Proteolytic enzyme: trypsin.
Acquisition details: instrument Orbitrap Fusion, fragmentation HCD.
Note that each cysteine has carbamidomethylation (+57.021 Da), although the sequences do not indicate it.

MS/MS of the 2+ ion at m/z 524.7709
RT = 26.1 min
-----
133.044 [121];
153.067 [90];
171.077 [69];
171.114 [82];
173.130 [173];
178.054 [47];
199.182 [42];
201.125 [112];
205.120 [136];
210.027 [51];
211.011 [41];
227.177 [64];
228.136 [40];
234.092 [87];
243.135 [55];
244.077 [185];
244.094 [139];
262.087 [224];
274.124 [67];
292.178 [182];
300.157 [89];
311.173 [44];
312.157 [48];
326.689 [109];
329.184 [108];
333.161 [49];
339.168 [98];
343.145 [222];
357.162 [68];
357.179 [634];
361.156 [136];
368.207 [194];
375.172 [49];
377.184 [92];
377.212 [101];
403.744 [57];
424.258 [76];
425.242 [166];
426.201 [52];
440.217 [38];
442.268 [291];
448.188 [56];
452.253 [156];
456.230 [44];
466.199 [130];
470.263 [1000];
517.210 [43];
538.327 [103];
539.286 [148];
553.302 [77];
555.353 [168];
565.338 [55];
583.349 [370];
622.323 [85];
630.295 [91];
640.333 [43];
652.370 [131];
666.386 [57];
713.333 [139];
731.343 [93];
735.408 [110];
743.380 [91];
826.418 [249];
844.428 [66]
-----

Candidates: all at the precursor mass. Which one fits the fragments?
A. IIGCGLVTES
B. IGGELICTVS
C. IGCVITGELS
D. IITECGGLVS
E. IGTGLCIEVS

(B)
Ion matches (b and y): 1 for A, 9 for B, 1 for C, 4 for D and 5 for E.

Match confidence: 99%
Fragment annotation: 205.120 y2 | 466.199 y4 | 171.114 b2 | 228.136 b3 | 357.179 b4 | 470.263 b5 | 583.349 b6 | 743.380 b7 | 844.428 b8 | 448.188 y4-H2O | 339.168 b4-H2O | 452.253 b5-H2O | 565.338 b6-H2O | 826.418 b8-H2O | 329.184 a4 | 442.268 a5 | 555.353 a6 | 244.094 internal-GGE | 300.157 internal-GEL | 343.145 internal-CTV-H2O | 357.162 internal-ICT-H2O | 361.156 internal-CTV | 375.172 internal-ICT | 133.044 imm(C(cam))